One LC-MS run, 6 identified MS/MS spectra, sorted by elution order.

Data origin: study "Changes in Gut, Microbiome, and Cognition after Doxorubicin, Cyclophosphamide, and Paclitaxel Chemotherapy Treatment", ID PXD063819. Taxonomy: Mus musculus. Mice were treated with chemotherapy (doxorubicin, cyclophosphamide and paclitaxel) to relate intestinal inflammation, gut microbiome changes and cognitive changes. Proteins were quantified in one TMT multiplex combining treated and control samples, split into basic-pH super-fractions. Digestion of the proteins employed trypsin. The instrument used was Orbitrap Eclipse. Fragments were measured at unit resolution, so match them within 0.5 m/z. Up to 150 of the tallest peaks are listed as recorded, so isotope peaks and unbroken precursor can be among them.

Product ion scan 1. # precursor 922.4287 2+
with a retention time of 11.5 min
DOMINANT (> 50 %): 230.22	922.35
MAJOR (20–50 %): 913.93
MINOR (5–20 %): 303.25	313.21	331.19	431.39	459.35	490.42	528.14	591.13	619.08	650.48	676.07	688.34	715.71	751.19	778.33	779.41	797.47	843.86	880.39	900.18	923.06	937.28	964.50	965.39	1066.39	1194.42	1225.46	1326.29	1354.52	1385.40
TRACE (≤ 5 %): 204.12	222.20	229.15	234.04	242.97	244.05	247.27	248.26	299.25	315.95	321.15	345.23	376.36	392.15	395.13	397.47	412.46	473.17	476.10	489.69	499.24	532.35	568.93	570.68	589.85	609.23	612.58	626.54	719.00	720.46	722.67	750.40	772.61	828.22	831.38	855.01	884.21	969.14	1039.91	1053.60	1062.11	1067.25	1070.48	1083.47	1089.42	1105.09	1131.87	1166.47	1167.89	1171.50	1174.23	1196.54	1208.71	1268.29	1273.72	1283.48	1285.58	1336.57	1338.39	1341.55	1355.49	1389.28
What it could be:
1. (tmt)-TQC(cam)C(cam)TGEQC(cam)NK(tmt) (confidence 99%)
Theoretical neutral mass: 1842.8428 Da
Error: +0.0 ppm
Protein: EP1 (Lypd8l, Q6YI28)
Organism: Mus musculus
Residues whose order the peaks leave open: C4-T5
Peak annotations: 303.25: a1; 331.19: b1; 376.36: y1; 431.39: a2; 459.35: b2; 473.17: y2-NH3; 490.42: y2; 591.13: a3; 619.08: b3; 650.48: y3; 751.19: a4; 778.33: y4; 880.39: b5; 937.28: b6; 964.50: y6; 965.39: y6+i; 1066.39: b7; 1067.25: b7+i; 1166.47: a8; 1194.42: b8; 1225.46: y8; 1336.57: b9-H2O; 1354.52: b9; 1355.49: b9+i; 1385.40: y9

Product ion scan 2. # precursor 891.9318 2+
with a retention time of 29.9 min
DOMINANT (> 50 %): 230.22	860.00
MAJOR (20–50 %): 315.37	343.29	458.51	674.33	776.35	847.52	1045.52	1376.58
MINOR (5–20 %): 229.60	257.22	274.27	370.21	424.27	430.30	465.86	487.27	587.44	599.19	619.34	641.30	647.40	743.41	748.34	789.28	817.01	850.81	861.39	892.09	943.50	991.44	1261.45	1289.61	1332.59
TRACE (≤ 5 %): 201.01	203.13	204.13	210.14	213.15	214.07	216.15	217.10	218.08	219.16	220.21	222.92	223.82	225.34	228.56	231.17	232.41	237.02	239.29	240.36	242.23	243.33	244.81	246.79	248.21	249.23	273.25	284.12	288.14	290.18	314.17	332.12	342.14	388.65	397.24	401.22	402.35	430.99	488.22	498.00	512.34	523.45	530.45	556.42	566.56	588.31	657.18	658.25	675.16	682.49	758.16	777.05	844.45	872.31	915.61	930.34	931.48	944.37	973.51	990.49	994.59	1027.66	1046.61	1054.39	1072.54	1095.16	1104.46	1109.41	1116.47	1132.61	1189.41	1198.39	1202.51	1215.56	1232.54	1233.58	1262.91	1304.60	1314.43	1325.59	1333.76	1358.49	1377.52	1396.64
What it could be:
1. (tmt)-LSGC(cam)EAM(ox)DSEALVR (confidence 99%)
Theoretical neutral mass: 1781.8491 Da
Error: -0.0 ppm
Residues whose order the peaks leave open: A11-L12, V13-R14
Peak annotations: 257.22: y2-NH3; 274.27: y2; 315.37: a1; 343.29: b1; 370.21: y3-NH3; 430.30: b2; 458.51: y4; 487.27: b3; 488.22: b3+i; 587.44: y5; 588.31: y5+i; 619.34: a4; 647.40: b4; 674.33: y6; 675.16: y6+i; 748.34: a5; 776.35: b5; 789.28: y7; 847.52: b6; 990.49: y9-NH3; 994.59: b7; 1109.41: b8; 1325.59: b10

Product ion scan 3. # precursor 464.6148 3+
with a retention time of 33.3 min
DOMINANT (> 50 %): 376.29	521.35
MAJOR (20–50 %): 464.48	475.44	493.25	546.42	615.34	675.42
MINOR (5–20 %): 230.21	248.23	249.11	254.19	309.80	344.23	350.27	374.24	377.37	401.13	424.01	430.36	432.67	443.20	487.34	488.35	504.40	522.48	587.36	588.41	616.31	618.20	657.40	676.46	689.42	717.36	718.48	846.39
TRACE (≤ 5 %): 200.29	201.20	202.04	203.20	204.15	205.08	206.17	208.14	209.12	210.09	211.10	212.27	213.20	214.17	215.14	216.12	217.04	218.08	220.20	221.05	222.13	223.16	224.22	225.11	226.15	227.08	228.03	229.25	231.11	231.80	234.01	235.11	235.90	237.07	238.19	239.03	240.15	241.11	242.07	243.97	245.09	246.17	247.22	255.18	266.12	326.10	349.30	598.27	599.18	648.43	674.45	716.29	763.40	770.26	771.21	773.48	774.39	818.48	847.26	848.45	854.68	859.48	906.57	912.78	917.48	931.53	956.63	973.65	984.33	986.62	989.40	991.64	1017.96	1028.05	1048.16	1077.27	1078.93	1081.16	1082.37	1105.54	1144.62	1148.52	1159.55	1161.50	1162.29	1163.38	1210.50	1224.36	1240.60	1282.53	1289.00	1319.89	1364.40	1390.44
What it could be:
1. (tmt)-GSFPVEAVK(tmt) (confidence 99%)
Theoretical neutral mass: 1390.8226 Da
Error: -0.0 ppm
Protein: Pyruvate kinase PKLR (Pklr, P53657)
Organism: Mus musculus
Residues whose order the peaks leave open: G1-S2
Peak annotations: 309.80: b4^2; 350.27: b5-H2O^2; 374.24: b2; 376.29: y1; 377.37: y1+i; 424.01: b6^2; 475.44: y2; 493.25: a3; 521.35: b3; 522.48: b3+i; 546.42: y3; 657.40: y4-H2O; 675.42: y4; 676.46: y4+i; 717.36: b5; 718.48: b5+i; 774.39: y5; 846.39: b6; 847.26: b6+i

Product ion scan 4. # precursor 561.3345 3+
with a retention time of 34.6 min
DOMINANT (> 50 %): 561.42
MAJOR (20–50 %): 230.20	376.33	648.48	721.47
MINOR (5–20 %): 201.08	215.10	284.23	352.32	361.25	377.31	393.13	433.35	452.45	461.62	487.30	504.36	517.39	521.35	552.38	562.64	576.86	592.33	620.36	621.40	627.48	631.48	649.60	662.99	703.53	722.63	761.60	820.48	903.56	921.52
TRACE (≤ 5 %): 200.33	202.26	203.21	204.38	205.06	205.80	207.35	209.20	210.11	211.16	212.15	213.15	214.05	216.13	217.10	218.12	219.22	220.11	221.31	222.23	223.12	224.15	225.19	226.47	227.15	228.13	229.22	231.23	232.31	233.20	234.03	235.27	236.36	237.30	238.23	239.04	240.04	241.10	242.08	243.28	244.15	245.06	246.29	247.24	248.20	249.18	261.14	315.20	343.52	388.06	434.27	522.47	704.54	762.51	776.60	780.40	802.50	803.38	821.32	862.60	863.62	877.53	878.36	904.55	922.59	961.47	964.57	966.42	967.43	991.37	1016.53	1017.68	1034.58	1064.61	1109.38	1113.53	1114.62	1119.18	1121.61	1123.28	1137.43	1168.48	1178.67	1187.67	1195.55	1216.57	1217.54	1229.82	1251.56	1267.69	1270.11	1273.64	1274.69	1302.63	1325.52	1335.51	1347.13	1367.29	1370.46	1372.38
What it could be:
1. (tmt)-YQVTVTLSGQK(tmt) (confidence 99%)
Theoretical neutral mass: 1680.9816 Da
Error: +0.0 ppm
Protein: Pancreatic triacylglycerol lipase (Pnlip, Q6P8U6)
Organism: Mus musculus
Residues whose order the peaks leave open: Y1-Q2, S8-G9
Peak annotations: 361.25: b4^2; 376.33: y1; 377.31: y1+i; 452.45: b6-H2O^2; 461.62: b6^2; 487.30: y2-NH3; 504.36: y2; 521.35: b2; 522.47: b2+i; 552.38: b8-H2O^2; 592.33: a3; 620.36: b3; 621.40: b3+i; 631.48: y4-NH3; 648.48: y4; 649.60: y4+i; 703.53: b4-H2O; 704.54: b4-H2O+i; 721.47: b4; 722.63: b4+i; 761.60: y5; 762.51: y5+i; 802.50: b5-H2O; 820.48: b5; 821.32: b5+i; 862.60: y6; 863.62: y6+i; 903.56: b6-H2O; 921.52: b6; 922.59: b6+i; 1034.58: b7

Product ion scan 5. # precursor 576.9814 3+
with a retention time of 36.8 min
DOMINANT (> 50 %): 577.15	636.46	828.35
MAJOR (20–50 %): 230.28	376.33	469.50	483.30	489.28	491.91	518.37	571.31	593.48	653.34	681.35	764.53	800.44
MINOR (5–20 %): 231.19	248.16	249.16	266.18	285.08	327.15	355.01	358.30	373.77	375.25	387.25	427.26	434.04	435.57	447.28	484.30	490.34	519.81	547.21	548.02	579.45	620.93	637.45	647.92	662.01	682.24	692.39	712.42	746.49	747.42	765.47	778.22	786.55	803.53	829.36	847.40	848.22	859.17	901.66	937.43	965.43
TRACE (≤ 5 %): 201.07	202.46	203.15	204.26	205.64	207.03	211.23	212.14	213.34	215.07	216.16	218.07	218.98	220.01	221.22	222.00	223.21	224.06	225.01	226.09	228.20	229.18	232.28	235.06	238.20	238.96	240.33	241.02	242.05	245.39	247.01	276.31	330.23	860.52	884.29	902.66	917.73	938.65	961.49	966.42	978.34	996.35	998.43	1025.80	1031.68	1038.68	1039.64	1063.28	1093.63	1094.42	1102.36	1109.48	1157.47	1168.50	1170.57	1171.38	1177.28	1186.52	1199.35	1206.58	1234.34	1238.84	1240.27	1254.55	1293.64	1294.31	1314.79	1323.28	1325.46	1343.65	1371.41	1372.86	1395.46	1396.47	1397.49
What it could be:
1. (tmt)-QC(cam)YFHQFLK(tmt) (confidence 99%)
Theoretical neutral mass: 1727.9223 Da
Error: +0.0 ppm
Protein: Amino acid transporter heavy chain SLC3A1 (Slc3a1, Q91WV7)
Organism: Mus musculus
Residues whose order the peaks leave open: none
Peak annotations: 245.39: y2^2; 330.23: a1; 358.30: b1; 376.33: y1; 483.30: b5^2; 489.28: y2; 518.37: b2; 547.21: b6^2; 571.31: p-H2O^3; 620.93: b7^2; 636.46: y3; 637.45: y3+i; 653.34: a3; 681.35: b3; 682.24: b3+i; 764.53: y4; 765.47: y4+i; 828.35: b4; 829.36: b4+i; 901.66: y5; 965.43: b5; 966.42: b5+i; 1093.63: b6

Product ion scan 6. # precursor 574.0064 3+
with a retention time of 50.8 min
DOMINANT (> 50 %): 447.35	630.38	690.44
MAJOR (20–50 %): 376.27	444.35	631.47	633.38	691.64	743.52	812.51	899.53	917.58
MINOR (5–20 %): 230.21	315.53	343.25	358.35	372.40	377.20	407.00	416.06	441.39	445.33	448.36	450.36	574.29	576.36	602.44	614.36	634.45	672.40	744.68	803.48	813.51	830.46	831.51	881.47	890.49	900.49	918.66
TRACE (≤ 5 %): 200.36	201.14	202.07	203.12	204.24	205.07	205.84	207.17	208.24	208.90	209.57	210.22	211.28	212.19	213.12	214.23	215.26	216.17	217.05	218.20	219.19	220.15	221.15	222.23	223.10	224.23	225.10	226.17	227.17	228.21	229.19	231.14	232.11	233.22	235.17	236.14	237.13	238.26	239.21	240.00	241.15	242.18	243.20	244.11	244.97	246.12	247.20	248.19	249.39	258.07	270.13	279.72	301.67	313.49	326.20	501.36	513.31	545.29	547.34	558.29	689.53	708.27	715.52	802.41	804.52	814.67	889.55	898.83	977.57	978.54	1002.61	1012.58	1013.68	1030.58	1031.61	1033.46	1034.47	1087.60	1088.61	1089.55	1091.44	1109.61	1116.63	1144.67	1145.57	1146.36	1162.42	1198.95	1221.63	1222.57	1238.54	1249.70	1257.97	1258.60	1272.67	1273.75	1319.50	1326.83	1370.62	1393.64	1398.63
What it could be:
1. (tmt)-ITWISSLGGEAK(tmt) (confidence 99%)
Theoretical neutral mass: 1718.9973 Da
Error: +0.1 ppm
Protein: Nectin-2 (Nectin2, P32507)
Organism: Mus musculus
Residues whose order the peaks leave open: none
Peak annotations: 224.23: y2^2; 343.25: b1; 358.35: y1-H2O; 376.27: y1; 377.20: y1+i; 444.35: b2; 445.33: b2+i; 447.35: y2; 448.36: y2+i; 450.36: b6-H2O^2; 558.29: y3-H2O; 576.36: y3; 602.44: a3; 630.38: b3; 631.47: b3+i; 633.38: y4; 634.45: y4+i; 672.40: y5-H2O; 689.53: y11^2; 690.44: y5; 715.52: a4; 743.52: b4; 744.68: b4+i; 803.48: y6; 804.52: y6+i; 812.51: b5-H2O; 813.51: b5-H2O+i; 830.46: b5; 831.51: b5+i; 890.49: y7; 899.53: b6-H2O; 900.49: b6-H2O+i; 917.58: b6; 918.66: b6+i; 977.57: y8; 978.54: y8+i; 1012.58: b7-H2O; 1013.68: b7-H2O+i; 1030.58: b7; 1031.61: b7+i; 1087.60: b8; 1088.61: b8+i; 1144.67: b9; 1145.57: b9+i